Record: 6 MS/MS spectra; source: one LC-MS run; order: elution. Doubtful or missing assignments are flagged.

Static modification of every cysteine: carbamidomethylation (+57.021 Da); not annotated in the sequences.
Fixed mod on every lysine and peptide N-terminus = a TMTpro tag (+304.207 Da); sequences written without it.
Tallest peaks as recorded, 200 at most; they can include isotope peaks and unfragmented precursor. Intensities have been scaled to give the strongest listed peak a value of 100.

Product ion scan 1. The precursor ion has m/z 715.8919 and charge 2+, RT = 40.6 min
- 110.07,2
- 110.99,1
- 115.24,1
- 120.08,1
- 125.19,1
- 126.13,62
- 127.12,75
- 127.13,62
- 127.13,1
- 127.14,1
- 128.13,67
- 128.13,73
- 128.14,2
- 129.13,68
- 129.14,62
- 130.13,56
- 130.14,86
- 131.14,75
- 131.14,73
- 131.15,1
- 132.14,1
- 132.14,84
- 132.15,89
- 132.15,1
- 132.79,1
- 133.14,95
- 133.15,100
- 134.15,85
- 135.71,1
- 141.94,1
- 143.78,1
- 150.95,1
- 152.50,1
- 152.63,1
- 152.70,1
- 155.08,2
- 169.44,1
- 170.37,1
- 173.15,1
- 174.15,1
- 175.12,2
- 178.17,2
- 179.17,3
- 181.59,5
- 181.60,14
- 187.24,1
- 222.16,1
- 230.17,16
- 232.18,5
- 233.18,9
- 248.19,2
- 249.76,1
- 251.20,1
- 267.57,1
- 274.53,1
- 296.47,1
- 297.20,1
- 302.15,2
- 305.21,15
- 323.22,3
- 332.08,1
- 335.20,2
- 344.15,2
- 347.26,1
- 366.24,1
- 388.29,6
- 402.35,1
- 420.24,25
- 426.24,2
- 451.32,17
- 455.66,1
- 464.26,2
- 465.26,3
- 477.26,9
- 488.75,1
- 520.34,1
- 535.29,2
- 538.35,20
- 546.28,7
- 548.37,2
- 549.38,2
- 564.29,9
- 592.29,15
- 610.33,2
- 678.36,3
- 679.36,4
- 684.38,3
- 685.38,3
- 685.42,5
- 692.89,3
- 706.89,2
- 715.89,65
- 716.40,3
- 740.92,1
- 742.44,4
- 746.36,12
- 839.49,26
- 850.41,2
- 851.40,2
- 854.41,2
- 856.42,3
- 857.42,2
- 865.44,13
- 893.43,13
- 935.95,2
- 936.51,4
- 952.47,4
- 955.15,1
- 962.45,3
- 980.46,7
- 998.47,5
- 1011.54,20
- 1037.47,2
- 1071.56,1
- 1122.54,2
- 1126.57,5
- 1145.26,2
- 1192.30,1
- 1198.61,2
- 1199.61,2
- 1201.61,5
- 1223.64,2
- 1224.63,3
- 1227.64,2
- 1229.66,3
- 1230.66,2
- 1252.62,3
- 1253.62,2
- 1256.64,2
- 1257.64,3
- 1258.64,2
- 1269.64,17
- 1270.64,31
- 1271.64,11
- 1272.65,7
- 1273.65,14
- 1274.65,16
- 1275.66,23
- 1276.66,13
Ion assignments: 120.08 immonium F | 126.13 reporter ion | 127.12 reporter ion | 127.13 reporter ion | 127.13 reporter ion | 127.14 reporter ion | 128.13 reporter ion | 128.13 reporter ion | 128.14 reporter ion | 129.13 reporter ion | 129.14 reporter ion | 130.13 reporter ion | 130.14 reporter ion | 131.14 reporter ion | 131.14 reporter ion | 131.15 reporter ion | 132.14 reporter ion | 132.14 reporter ion | 132.15 reporter ion | 132.15 reporter ion | 133.14 reporter ion | 133.15 reporter ion | 134.15 reporter ion | 302.15 internal PGF | 305.21 cleaved tag | 420.24 b1 | 451.32 y1 | 477.26 b2 | 520.34 y2-H2O | 538.35 y2 | 564.29 a3 | 592.29 b3 | 685.42 y3 | 706.89 p-H2O++ | 715.89 p++ | 716.40 p++ isotope | 742.44 y4 | 746.36 b5 | 839.49 y5 | 865.44 a6 | 893.43 b6 | 936.51 y6-H2O | 952.47 a7 | 962.45 b7-H2O | 980.46 b7 | 1011.54 y7
Likeliest peptide: DGS[Formyl]PGFSK
Est. probability: 0.90
Monoisotopic mass: 1429.7698 Da | Intensity explained: 82% | Species: Mus musculus | Residues the ladder does not order: none

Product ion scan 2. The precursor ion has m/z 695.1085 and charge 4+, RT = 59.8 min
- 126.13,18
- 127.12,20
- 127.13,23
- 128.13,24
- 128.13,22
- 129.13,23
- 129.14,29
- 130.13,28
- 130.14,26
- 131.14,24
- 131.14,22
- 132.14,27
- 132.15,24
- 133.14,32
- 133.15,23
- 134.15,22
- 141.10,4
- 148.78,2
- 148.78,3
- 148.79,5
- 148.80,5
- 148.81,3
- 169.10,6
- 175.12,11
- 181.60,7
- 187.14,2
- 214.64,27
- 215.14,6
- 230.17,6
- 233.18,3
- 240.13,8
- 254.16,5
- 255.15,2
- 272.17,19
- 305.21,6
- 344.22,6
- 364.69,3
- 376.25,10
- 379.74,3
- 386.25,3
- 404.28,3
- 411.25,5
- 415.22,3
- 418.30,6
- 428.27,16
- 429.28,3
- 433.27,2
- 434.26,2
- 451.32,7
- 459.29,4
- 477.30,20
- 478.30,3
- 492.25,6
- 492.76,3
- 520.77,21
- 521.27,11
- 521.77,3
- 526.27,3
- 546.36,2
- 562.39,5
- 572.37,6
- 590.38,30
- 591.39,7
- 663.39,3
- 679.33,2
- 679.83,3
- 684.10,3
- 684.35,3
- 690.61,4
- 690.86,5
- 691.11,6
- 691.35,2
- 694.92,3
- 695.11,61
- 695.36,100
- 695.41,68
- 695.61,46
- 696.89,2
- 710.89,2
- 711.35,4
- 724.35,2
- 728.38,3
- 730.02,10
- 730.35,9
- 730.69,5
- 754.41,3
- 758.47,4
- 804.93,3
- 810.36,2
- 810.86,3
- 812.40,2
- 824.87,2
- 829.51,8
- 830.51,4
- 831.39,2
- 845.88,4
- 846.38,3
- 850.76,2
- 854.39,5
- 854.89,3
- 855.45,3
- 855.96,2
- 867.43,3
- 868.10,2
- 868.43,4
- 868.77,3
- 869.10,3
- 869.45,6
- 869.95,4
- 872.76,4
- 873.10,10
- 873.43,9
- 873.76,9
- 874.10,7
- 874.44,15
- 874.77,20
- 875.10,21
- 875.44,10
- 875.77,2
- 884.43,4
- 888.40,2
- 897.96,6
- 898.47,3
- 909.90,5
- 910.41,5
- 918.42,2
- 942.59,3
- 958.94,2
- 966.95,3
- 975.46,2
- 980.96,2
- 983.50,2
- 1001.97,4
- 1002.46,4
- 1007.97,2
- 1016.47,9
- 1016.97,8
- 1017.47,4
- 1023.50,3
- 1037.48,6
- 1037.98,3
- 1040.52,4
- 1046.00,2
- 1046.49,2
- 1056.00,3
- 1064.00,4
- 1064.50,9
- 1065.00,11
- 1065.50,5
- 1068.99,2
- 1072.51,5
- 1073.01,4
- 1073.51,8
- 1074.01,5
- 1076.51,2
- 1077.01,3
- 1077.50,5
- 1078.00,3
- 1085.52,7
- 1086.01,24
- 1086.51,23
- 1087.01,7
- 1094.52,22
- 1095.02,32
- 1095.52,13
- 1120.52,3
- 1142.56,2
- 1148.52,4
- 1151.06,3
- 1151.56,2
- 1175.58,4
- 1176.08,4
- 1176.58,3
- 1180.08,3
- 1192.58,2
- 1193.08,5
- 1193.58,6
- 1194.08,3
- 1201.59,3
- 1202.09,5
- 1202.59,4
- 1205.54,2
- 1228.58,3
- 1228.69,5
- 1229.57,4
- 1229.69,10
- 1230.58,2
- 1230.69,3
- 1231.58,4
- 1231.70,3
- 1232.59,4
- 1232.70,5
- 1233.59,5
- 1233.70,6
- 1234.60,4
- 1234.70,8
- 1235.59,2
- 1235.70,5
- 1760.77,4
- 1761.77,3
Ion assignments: 126.13 reporter ion | 127.12 reporter ion | 127.13 reporter ion | 128.13 reporter ion | 128.13 reporter ion | 129.13 reporter ion | 129.14 reporter ion | 130.13 reporter ion | 130.14 reporter ion | 131.14 reporter ion | 131.14 reporter ion | 132.14 reporter ion | 132.15 reporter ion | 133.14 reporter ion | 133.15 reporter ion | 134.15 reporter ion | 141.10 internal PA-CO | 169.10 internal PA | 175.12 y1 | 214.64 y3++ | 215.14 y3++ isotope | 240.13 internal PAA | 254.16 y2-H2O | 255.15 y2-NH3 | 272.17 y2 | 305.21 cleaved tag | 364.69 y6++ | 376.25 b1 | 411.25 y3-NH3 | 415.22 y7++ | 428.27 y3 | 429.28 y3 isotope | 459.29 b2-H2O | 477.30 b2 | 478.30 b2 isotope | 492.25 y9++ | 492.76 y9++ isotope | 520.77 y10++ | 521.27 y10++ isotope | 521.77 y10++ 2nd isotope | 526.27 y4-NH3 | 562.39 a3 | 572.37 b3-H2O | 590.38 b3 | 591.39 b3 isotope | 679.33 y13++ | 679.83 y13++ isotope | 690.61 p-H2O++++ | 690.86 p-NH3++++ | 691.11 p-NH3++++ isotope | 691.35 p-NH3++++ 2nd isotope | 695.11 p++++ | 695.36 p++++ isotope | 695.61 p++++ 2nd isotope | 711.35 y6-NH3 | 728.38 y6 | 730.02 y21+++ | 730.35 y21+++ isotope | 730.69 y21+++ 2nd isotope | 758.47 b5 | 810.36 y15-NH3++ | 810.86 y15-NH3++ isotope | 812.40 y7-NH3 | 829.51 b6 | 830.51 b6 isotope | 845.88 y16-NH3++ | 846.38 y16-NH3++ isotope | 854.39 y16++ | 854.89 y16++ isotope | 909.90 y17-NH3++ | 910.41 y17-NH3++ isotope | 918.42 y17++ | 942.59 b7 | 983.50 y9 | 1001.97 y19-NH3++ | 1002.46 y19-NH3++ isotope | 1023.50 y10-NH3 | 1037.48 y20-NH3++ | 1037.98 y20-NH3++ isotope | 1040.52 y10 | 1046.00 y20++ | 1046.49 y20++ isotope | 1085.52 y21-H2O++ | 1086.01 y21-NH3++ | 1086.51 y21-NH3++ isotope | 1087.01 y21-NH3++ 2nd isotope | 1094.52 y21++ | 1095.02 y21++ isotope | 1095.52 y21++ 2nd isotope | 1142.56 y22-NH3++ | 1151.06 y22++ | 1151.56 y22++ isotope | 1192.58 y23-H2O++ | 1193.08 y23-NH3++ | 1193.58 y23-NH3++ isotope | 1194.08 y23-NH3++ 2nd isotope | 1201.59 y23++ | 1202.09 y23++ isotope | 1202.59 y23++ 2nd isotope
Likeliest peptide: ATIPAALQAQESTEGPGTGQDRPR and a sodium ion in place of a proton (+21.982 Da), position not fixed by the fragments
Est. probability: 0.90
Species: Mus musculus

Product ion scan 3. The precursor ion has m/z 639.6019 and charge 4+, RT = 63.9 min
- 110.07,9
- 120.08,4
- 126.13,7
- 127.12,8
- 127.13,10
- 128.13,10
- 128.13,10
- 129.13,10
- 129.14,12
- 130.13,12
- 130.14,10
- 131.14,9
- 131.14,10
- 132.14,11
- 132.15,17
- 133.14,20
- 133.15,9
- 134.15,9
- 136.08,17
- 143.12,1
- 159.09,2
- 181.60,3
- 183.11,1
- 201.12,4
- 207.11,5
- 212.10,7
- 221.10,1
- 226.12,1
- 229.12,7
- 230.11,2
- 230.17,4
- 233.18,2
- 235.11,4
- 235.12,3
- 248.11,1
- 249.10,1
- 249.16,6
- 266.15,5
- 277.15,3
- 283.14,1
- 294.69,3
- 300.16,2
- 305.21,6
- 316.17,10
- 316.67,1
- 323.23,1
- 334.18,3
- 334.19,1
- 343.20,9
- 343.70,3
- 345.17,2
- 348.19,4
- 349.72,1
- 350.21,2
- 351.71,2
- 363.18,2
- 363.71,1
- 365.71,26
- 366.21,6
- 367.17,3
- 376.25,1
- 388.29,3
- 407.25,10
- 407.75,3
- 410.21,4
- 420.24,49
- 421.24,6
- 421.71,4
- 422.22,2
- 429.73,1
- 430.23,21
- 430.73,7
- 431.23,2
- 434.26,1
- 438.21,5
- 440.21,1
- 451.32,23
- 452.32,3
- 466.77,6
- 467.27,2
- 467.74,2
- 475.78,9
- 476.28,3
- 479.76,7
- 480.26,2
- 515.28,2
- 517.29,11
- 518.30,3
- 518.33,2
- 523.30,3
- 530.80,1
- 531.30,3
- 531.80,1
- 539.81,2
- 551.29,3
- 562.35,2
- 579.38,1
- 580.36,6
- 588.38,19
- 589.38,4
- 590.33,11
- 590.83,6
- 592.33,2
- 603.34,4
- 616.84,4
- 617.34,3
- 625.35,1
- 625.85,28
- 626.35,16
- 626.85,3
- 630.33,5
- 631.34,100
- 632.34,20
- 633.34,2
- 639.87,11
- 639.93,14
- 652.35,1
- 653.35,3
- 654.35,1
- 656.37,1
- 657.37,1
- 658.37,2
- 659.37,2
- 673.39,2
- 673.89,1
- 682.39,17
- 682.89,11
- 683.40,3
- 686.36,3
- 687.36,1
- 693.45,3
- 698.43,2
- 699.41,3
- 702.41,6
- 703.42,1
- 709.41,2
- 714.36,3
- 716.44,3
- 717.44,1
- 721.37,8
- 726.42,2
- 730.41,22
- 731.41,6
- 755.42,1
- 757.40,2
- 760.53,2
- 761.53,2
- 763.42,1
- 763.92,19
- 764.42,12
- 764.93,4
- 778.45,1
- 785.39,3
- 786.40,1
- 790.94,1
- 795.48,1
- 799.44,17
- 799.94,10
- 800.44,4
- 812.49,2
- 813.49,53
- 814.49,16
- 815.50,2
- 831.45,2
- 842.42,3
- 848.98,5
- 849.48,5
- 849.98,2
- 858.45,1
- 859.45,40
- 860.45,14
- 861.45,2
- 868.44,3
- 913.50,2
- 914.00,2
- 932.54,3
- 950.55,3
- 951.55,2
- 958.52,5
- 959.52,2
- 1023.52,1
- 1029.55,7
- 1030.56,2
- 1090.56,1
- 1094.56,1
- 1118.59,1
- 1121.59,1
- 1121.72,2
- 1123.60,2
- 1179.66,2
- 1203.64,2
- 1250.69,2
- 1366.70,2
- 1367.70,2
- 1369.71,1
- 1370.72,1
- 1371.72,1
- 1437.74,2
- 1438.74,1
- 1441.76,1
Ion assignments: 110.07 immonium H | 126.13 reporter ion | 127.12 reporter ion | 127.13 reporter ion | 128.13 reporter ion | 128.13 reporter ion | 129.13 reporter ion | 129.14 reporter ion | 130.13 reporter ion | 130.14 reporter ion | 131.14 reporter ion | 131.14 reporter ion | 132.14 reporter ion | 132.15 reporter ion | 133.14 reporter ion | 133.15 reporter ion | 134.15 reporter ion | 136.08 immonium Y | 201.12 internal VE-CO | 207.11 internal AY-CO | 212.10 internal PN | 226.12 internal PQ | 229.12 internal VE | 230.11 internal TQ | 235.11 internal AY | 235.12 internal HP | 249.16 internal YI-CO | 277.15 internal YI | 294.69 y2++ | 300.16 internal EVA | 305.21 cleaved tag | 334.18 internal VAY | 348.19 internal AYI | 350.21 y3-NH3++ | 363.18 internal QHP | 367.17 internal TQH | 407.25 y4++ | 407.75 y4++ isotope | 420.24 b1 | 421.24 b1 isotope | 438.21 internal ATQH | 440.21 internal PNVE | 451.32 y1 | 452.32 y1 isotope | 475.78 y5++ | 476.28 y5++ isotope | 517.29 b2 | 518.30 b2 isotope | 531.30 y6-NH3++ | 531.80 y6-NH3++ isotope | 539.81 y6++ | 588.38 y2 | 589.38 y2 isotope | 590.33 y7++ | 590.83 y7++ isotope | 603.34 a3 | 616.84 y8-H2O++ | 617.34 y8-H2O++ isotope | 625.85 y8++ | 626.35 y8++ isotope | 626.85 y8++ 2nd isotope | 631.34 b3 | 632.34 b3 isotope | 633.34 b3 2nd isotope | 673.39 y9-H2O++ | 673.89 y9-H2O++ isotope | 682.39 y9++ | 682.89 y9++ isotope | 683.40 y9++ 2nd isotope | 698.43 y3-H2O | 699.41 y3-NH3 | 702.41 a4 | 703.42 a4 isotope | 716.44 y3 | 717.44 y3 isotope | 730.41 b4 | 731.41 b4 isotope | 763.92 y10++ | 764.42 y10++ isotope | 764.93 y10++ 2nd isotope | 795.48 y4-H2O | 799.44 y11++ | 799.94 y11++ isotope | 800.44 y11++ 2nd isotope | 813.49 y4 | 814.49 y4 isotope | 815.50 y4 2nd isotope | 831.45 a5 | 842.42 b5-NH3 | 848.98 y12++ | 849.48 y12++ isotope | 849.98 y12++ 2nd isotope | 859.45 b5 | 860.45 b5 isotope | 861.45 b5 2nd isotope | 913.50 y13++ | 914.00 y13++ isotope | 950.55 y5 | 951.55 y5 isotope | 958.52 b6 | 959.52 b6 isotope | 1029.55 b7 | 1030.56 b7 isotope | 1179.66 y7 | 1250.69 y8
Likeliest peptide: DPNVEVAYIATQHPQHK
Est. probability: 0.99
Monoisotopic mass: 2554.3789 Da | Intensity explained: 76% | Species: Mus musculus | Residues the ladder does not order: none

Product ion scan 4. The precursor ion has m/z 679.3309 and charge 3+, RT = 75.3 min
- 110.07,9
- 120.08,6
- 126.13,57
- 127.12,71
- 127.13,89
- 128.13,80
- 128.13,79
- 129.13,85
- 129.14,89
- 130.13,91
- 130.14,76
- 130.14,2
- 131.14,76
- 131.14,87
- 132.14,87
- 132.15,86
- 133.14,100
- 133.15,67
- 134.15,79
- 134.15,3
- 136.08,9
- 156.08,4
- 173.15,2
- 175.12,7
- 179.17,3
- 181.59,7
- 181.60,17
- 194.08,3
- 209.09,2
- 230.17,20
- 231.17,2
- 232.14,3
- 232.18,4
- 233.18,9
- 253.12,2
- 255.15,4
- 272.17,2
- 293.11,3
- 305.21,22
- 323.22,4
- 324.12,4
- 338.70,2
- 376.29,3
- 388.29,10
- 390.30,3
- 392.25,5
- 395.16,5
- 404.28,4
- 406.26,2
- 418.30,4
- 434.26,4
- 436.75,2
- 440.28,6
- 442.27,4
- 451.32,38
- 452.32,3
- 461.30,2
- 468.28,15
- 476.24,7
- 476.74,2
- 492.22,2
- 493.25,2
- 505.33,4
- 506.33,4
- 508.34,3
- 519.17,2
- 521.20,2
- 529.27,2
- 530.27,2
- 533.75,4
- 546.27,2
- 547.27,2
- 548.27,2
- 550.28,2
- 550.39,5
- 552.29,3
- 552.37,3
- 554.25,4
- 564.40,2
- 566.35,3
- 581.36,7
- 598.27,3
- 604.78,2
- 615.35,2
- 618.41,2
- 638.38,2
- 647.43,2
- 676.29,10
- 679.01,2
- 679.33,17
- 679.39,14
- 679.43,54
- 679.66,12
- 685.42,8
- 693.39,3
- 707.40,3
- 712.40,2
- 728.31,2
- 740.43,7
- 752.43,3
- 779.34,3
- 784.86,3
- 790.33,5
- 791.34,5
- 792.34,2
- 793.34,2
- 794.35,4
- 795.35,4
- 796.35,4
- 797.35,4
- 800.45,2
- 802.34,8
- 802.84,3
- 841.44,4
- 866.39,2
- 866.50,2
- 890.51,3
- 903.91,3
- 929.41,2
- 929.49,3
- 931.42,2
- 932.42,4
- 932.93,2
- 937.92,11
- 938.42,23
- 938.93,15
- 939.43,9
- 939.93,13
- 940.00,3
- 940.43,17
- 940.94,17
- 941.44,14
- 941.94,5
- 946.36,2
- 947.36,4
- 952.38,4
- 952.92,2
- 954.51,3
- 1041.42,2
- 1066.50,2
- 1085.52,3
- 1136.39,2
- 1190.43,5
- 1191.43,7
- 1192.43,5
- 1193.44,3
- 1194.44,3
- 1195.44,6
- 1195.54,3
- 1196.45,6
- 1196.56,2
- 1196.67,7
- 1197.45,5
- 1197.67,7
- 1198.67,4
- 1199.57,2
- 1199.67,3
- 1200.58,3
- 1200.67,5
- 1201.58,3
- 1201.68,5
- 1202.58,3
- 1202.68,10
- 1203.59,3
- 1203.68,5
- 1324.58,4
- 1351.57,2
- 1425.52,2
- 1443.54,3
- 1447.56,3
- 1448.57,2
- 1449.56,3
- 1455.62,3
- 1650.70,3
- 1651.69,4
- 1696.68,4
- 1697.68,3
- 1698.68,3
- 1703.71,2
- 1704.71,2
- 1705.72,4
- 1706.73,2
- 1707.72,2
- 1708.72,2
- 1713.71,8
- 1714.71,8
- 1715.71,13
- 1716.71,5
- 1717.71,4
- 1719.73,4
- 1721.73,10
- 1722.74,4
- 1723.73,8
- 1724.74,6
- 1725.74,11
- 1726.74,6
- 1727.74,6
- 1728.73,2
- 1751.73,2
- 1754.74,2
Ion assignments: 126.13 reporter ion | 127.12 reporter ion | 127.13 reporter ion | 128.13 reporter ion | 128.13 reporter ion | 129.13 reporter ion | 129.14 reporter ion | 130.13 reporter ion | 130.14 reporter ion | 130.14 reporter ion | 131.14 reporter ion | 131.14 reporter ion | 132.14 reporter ion | 132.15 reporter ion | 133.14 reporter ion | 133.15 reporter ion | 134.15 reporter ion | 134.15 reporter ion | 136.08 immonium Y | 305.21 cleaved tag | 440.28 a1 | 451.32 y1 | 452.32 y1 isotope | 468.28 b1 | 476.24 y5++ | 476.74 y5++ isotope | 533.75 y6++ | 581.36 b2 | 598.27 y7++ | 679.33 p+++ | 679.66 p+++ isotope | 685.42 y3 | 712.40 b3 | 728.31 y9++ | 784.86 y10++ | 800.45 y4 | 841.44 b4 | 1066.50 y6 | 1085.52 b6 | 1195.54 y7 | 1324.58 y8 | 1351.57 b8 | 1455.62 y9
Likeliest peptide: YLMEEDEDAYK and a sodium ion in place of a proton (+21.982 Da), position not fixed by the fragments
Est. probability: 0.90
Species: Mus musculus

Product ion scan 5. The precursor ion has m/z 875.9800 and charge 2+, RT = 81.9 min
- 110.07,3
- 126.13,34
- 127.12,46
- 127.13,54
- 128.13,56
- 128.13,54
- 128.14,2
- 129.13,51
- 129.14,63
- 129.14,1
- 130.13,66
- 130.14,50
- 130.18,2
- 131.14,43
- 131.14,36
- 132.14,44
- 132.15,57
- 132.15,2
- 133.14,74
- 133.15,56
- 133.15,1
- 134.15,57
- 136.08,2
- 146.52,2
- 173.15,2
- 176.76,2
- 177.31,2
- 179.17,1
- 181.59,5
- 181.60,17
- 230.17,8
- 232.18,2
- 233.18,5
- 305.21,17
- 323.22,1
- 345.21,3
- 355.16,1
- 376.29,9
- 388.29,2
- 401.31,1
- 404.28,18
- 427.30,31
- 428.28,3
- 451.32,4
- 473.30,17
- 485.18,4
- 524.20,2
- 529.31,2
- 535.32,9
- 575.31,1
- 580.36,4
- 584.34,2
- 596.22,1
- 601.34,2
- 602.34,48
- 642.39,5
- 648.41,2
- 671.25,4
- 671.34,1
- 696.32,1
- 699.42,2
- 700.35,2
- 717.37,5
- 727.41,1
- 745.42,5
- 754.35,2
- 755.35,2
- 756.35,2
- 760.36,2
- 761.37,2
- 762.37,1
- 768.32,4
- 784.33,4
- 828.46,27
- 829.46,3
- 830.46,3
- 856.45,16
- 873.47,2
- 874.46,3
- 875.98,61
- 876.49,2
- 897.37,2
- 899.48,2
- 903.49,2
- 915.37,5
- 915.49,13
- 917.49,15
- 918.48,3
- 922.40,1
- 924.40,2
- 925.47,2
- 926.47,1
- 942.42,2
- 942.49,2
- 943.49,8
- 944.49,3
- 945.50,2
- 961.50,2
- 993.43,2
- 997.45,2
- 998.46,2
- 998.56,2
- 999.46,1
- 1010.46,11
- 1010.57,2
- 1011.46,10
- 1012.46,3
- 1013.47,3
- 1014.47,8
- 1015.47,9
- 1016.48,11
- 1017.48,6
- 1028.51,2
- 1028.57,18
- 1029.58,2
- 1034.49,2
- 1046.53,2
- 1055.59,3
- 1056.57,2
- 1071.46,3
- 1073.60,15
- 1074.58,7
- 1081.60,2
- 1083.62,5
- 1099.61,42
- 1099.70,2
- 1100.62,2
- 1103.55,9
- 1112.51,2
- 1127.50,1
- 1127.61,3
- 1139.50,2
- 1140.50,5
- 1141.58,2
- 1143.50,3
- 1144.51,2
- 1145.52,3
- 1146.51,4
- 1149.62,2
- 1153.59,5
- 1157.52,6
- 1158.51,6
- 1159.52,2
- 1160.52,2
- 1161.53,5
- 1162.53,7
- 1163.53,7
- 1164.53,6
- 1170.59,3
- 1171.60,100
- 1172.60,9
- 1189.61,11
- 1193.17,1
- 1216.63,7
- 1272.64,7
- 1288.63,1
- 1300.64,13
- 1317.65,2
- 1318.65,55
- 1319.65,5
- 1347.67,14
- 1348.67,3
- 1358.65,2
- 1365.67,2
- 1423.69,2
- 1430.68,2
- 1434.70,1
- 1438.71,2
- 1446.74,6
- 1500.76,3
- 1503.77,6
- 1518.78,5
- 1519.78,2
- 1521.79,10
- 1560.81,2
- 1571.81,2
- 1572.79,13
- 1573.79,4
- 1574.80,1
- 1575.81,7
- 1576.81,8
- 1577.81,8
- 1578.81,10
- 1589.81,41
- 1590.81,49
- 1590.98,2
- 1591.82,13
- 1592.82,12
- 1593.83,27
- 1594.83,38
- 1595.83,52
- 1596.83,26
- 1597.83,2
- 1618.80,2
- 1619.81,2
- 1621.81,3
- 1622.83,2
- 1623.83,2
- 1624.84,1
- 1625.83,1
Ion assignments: 126.13 reporter ion | 127.12 reporter ion | 127.13 reporter ion | 128.13 reporter ion | 128.13 reporter ion | 128.14 reporter ion | 129.13 reporter ion | 129.14 reporter ion | 129.14 reporter ion | 130.13 reporter ion | 130.14 reporter ion | 131.14 reporter ion | 131.14 reporter ion | 132.14 reporter ion | 132.15 reporter ion | 132.15 reporter ion | 133.14 reporter ion | 133.15 reporter ion | 133.15 reporter ion | 134.15 reporter ion | 305.21 cleaved tag | 376.29 a1 | 404.28 b1 | 451.32 y1 | 535.32 b2 | 580.36 y2 | 648.41 b3 | 700.35 y3-NH3 | 717.37 y3 | 830.46 y4 | 875.98 p++ | 899.48 y5-H2O | 903.49 b6-H2O | 917.49 y5 | 918.48 y5 isotope | 1046.53 y6 | 1103.55 y7 | 1153.59 b8-H2O | 1171.60 b8 | 1172.60 b8 isotope | 1216.63 y8 | 1272.64 a9 | 1300.64 b9 | 1347.67 y9 | 1348.67 y9 isotope
Likeliest peptide: VMIGESIDEK, carrying a sodium ion in place of a proton (+21.982 Da) at an undetermined site
Est. probability: 0.90
Species: Mus musculus

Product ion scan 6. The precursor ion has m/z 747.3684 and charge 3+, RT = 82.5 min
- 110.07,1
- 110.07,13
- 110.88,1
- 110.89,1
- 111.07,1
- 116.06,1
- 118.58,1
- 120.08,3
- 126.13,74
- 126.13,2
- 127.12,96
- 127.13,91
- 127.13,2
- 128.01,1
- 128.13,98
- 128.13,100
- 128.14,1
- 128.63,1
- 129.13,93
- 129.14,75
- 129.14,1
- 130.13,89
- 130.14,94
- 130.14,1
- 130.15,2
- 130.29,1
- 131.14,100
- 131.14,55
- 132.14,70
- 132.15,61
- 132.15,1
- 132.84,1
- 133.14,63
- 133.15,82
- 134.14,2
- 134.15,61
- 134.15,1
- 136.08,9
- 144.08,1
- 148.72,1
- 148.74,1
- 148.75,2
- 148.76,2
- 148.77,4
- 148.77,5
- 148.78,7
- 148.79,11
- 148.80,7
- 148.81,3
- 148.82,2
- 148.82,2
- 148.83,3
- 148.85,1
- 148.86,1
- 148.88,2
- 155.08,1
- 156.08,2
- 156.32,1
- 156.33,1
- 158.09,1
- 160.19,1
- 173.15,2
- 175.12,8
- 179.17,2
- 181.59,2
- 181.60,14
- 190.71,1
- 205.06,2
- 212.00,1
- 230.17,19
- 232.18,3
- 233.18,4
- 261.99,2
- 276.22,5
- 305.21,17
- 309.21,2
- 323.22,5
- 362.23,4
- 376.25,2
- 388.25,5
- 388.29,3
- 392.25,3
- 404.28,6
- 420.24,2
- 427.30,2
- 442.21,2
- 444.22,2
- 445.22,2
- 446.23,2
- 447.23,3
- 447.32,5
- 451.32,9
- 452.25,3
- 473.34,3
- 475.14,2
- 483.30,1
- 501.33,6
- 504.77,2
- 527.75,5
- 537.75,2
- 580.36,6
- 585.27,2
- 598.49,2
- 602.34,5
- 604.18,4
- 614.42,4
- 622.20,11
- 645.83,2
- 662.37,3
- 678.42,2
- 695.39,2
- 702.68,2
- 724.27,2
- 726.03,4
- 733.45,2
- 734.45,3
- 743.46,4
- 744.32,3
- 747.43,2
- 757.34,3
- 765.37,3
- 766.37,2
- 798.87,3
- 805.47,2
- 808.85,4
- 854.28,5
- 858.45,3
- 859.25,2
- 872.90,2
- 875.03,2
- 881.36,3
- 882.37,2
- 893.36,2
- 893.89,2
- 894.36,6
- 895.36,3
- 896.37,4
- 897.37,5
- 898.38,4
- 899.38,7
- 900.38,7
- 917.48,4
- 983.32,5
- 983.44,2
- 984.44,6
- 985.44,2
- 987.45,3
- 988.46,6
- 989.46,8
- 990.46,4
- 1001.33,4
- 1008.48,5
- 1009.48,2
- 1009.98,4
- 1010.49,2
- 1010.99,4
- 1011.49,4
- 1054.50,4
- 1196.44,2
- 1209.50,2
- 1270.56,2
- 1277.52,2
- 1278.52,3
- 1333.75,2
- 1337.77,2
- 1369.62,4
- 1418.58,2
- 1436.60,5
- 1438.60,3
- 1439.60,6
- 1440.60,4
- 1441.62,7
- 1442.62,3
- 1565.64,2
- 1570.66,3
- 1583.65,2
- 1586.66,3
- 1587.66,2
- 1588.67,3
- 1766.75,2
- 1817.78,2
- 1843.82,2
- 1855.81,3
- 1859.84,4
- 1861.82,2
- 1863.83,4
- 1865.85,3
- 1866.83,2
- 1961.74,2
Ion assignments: 126.13 reporter ion | 126.13 reporter ion | 127.12 reporter ion | 127.13 reporter ion | 127.13 reporter ion | 128.13 reporter ion | 128.13 reporter ion | 128.14 reporter ion | 129.13 reporter ion | 129.14 reporter ion | 129.14 reporter ion | 130.13 reporter ion | 130.14 reporter ion | 130.14 reporter ion | 130.15 reporter ion | 131.14 reporter ion | 131.14 reporter ion | 132.14 reporter ion | 132.15 reporter ion | 132.15 reporter ion | 133.14 reporter ion | 133.15 reporter ion | 134.14 reporter ion | 134.15 reporter ion | 134.15 reporter ion | 136.08 immonium Y | 305.21 cleaved tag | 451.32 y1 | 452.25 b1 | 501.33 b2-CH4SO | 527.75 y6++ | 580.36 y2 | 585.27 y7++ | 614.42 b3-CH4SO | 678.42 b3 | 726.03 p-CH4SO+++ | 743.46 b4-CH4SO | 1054.50 y6 | 1270.56 y8
Likeliest peptide: M[Oxidation]LLEYTDSSYDEK, carrying a sodium ion in place of a proton (+21.982 Da) at an undetermined site
Est. probability: 0.35

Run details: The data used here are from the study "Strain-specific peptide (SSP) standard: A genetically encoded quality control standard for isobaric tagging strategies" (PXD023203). The material is from Mus musculus. Conditions of this sample: material: liver; mixed channels: liver from 8 mouse strains (129S1/SvImJ, A/J, C57BL/6J, CAST/EiJ, NOD/ShiLtJ, NZO/HlLtJ, PWK/PhJ, WSB/EiJ). Proteins were digested with trypsin. Acquisition: HCD on Orbitrap Eclipse.